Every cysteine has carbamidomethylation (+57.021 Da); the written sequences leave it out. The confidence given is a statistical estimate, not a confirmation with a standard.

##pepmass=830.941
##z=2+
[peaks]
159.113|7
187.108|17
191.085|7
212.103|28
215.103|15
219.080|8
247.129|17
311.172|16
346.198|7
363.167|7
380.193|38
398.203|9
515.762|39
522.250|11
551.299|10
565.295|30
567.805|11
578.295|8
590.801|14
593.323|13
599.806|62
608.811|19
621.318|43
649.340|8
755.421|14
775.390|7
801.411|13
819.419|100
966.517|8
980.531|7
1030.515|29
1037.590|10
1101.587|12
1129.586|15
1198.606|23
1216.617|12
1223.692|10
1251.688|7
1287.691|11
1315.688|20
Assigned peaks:
  819.419 b7
  599.806 b11-H2O^2
  621.318 b5
  515.762 b9^2
  565.295 b10^2
  1030.515 b9
  212.103 PN internal
  1198.606 b11-H2O
  1315.688 b12
  608.811 b11^2
  187.108 VS internal
  247.129 y2
  311.172 PNV internal
  1129.586 b10
  215.103 VD internal
  755.421 b7-CH4SO
  801.411 b7-H2O
  593.323 a5
  1101.587 a10
  1216.617 b11
  522.250 b4
  1287.691 a12
  398.203 PNVS internal
  219.080 b2
  649.340 b12-H2O^2
  966.517 b9-CH4SO
  159.113 VS-CO internal
  191.085 a2
  346.198 y3
  1251.688 b12-CH4SO
ID: M(+15.99)AFRVPTPNVSVVDL
P(correct): 99%
PTMs: oxidation on M1; Chemical formula: C74H121N19O22S; Monoisotopic mass: 1659.8654 Da; Explained intensity: 84%; Bonds covered: 9 of 14; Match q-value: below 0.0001; Residues whose order the peaks leave open: M1-A2, F3-R4, P6-T7, P8-N9, D14-L15

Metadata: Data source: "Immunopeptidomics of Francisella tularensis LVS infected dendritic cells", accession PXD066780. Enzyme: none (no digestion step). Mass spectrometer used: Q Exactive.